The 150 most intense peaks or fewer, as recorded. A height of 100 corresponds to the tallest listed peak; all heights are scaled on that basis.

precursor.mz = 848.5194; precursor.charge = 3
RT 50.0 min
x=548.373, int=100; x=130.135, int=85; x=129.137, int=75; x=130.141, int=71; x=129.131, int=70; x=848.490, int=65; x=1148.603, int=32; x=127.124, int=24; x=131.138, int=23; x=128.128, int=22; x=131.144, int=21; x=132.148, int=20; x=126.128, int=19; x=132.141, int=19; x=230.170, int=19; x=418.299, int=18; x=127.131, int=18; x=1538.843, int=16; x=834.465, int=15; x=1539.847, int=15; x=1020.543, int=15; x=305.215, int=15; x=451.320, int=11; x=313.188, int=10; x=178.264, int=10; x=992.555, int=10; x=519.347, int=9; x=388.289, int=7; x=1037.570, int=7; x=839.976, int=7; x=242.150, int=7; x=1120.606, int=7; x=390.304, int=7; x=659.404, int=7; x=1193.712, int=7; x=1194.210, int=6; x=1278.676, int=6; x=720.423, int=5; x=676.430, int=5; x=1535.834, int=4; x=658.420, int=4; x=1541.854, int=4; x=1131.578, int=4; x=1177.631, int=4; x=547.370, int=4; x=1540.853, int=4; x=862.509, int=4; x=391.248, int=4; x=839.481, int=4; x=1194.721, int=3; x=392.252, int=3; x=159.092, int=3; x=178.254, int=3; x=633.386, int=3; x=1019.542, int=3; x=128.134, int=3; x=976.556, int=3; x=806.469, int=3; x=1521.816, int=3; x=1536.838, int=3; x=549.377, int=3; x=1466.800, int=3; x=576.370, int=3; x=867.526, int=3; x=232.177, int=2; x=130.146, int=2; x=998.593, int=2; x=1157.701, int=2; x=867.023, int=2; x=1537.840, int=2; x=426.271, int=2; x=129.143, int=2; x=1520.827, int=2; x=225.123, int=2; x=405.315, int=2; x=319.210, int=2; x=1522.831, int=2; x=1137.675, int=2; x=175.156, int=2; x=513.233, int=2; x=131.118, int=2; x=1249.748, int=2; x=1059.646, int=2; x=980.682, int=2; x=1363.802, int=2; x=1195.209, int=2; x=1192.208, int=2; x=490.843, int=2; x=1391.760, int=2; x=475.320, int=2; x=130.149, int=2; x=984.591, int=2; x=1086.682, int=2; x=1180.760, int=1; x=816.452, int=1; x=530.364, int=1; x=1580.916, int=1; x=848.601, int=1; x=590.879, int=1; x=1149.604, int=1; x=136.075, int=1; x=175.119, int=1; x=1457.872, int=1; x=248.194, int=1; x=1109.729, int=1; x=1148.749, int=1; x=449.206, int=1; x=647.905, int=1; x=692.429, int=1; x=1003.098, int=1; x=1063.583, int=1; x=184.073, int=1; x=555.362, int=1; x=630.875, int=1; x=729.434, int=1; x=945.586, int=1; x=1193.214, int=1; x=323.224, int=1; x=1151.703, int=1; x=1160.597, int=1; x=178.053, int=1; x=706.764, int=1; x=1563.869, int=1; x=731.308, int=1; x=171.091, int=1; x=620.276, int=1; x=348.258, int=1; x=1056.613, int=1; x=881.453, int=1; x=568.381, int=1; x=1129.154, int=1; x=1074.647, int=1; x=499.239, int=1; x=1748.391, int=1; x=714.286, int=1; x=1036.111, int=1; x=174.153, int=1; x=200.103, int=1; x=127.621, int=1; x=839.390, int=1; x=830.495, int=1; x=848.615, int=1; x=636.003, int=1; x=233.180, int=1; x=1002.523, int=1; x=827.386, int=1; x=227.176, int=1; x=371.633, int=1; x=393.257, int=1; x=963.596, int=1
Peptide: IQALLDK(+304.21)YNAEK(+304.21)PK(+304.21) [confident]
Modifications: a TMTpro tag on K7, a TMTpro tag on K12 and a TMTpro tag on K14
Chemical formula: C98[13C]21H198N22[15N]6O31
Monoisotopic mass: 2542.5304 Da
Bonds covered: 12 of 13
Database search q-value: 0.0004
Measured neutral mass: 2542.536 Da
Stretches of unproven order: I1-Q2
Fragment ions:
126.128,tag reporter
127.124,tag reporter
127.131,tag reporter
128.128,tag reporter
128.134,tag reporter
129.131,tag reporter
129.137,tag reporter
129.143,tag reporter
130.135,tag reporter
130.141,tag reporter
130.146,tag reporter
131.138,tag reporter
131.144,tag reporter
132.141,tag reporter
132.148,tag reporter
136.075,immonium Y
225.123,b2-NH3
242.150,b2
305.215,cleaved tag
313.188,b3
426.271,b4
451.320,y1
490.843,y3²⁺
530.364,y2-H2O
548.373,y2
549.377,y2 iso1
555.362,y4²⁺
590.879,y5²⁺
633.386,int. AEK(+304.21)
647.905,y6²⁺
659.404,int. EK(+304.21)P
720.423,y7-H2O²⁺
729.434,y7²⁺
945.586,y8²⁺
980.682,y3
998.593,b12²⁺
1003.098,y9²⁺
1059.646,y10²⁺
1086.682,b7
1109.729,y4
1151.703,y12²⁺
1180.760,y5
1249.748,b8
1363.802,b9
1457.872,y7
1563.869,b11

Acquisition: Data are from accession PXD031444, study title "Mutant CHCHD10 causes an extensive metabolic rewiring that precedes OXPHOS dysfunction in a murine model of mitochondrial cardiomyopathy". The biological source of the sample is Mus musculus. Protein digestion was performed with trypsin. Tandem mass spectra were obtained on Orbitrap Fusion Lumos by means of HCD fragmentation.